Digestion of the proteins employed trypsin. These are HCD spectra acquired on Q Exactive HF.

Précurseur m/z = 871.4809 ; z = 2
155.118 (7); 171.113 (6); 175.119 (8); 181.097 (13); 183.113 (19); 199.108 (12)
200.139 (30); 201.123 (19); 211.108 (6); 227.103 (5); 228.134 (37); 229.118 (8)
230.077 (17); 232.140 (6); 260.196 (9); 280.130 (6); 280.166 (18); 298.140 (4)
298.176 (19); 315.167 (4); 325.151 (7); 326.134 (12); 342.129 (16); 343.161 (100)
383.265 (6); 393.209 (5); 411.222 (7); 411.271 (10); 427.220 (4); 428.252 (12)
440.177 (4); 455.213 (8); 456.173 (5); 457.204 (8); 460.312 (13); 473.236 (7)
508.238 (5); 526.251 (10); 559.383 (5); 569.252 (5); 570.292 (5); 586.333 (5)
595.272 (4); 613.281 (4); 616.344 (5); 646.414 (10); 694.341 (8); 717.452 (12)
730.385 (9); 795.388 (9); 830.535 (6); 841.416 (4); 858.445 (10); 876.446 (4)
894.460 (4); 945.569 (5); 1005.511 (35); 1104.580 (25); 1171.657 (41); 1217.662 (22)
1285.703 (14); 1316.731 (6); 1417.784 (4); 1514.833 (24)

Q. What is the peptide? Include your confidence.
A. NIPTVLVFQNGEVVGR, secure, 99%

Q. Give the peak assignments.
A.
  175.119 y1
  200.139 a2
  211.108 b2-NH3
  228.134 b2
  232.140 y2
  280.166 PTV-H2O internal
  298.176 PTV internal
  616.344 y6
  730.385 y7
  841.416 y8-NH3
  858.445 y8
  1005.511 y9
  1104.580 y10
  1217.662 y11
  1316.731 y12
  1417.784 y13
  1514.833 y14

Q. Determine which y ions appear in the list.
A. y1, y2, y6, y7, y8, y9, y10, y11, y12, y13 and y14.

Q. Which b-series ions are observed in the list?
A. b2.

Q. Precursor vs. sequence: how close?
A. Against the calculated m/z of 871.4834, the error is -2.9 ppm.